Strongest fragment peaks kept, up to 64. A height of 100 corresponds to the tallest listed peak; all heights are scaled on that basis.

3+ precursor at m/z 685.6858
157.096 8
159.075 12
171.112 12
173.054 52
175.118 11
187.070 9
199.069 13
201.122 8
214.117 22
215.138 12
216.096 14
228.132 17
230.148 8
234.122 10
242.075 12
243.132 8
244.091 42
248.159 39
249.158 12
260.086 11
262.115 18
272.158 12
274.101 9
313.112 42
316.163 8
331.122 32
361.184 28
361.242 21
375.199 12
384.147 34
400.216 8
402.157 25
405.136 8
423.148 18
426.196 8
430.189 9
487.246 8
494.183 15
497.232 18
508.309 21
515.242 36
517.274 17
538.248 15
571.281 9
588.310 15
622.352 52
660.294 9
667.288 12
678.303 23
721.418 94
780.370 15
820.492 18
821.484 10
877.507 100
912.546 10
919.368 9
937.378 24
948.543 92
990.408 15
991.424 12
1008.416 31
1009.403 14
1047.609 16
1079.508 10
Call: DGASALYGSDAVAGVVNFITK
Estimated confidence: secure, 99%
Modified residues: none; Chemical formula: C91H143N23O31; Theoretical neutral mass: 2054.0320 Da; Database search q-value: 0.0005; Precursor neutral mass: 2054.036 Da
Peaks accounted for: y2 248.16, y3 361.24, y4 508.31, y5 622.35, y6 721.42, y7 820.49, y8 877.51, y9 948.54, y10 1047.61, b2 173.05, b3 244.09, b4 331.12, b5 402.16, b6 515.24, b7 678.30, b10 937.38, b11 1008.42, y2-18 230.15, b4-18 313.11, b5-18 384.15, b6-18 497.23, b7-18 660.29, b10-18 919.37, b11-18 990.41, a3 216.10, a6 487.25, internal GV 157.10, internal AS 159.08, internal AV 171.11, internal DA 187.07, internal VN 214.12, internal IT 215.14, internal VAG 228.13, internal NF-28 234.12, internal GSD-18 242.08, internal GSD 260.09, internal NF 262.12, internal SAL 272.16, internal SDA 274.10, internal VNF 361.18, internal NFI 375.20, internal YGSD 423.15

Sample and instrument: The protein sample was treated with trypsin for digestion. Mass spectrometer Q Exactive, fragmentation HCD.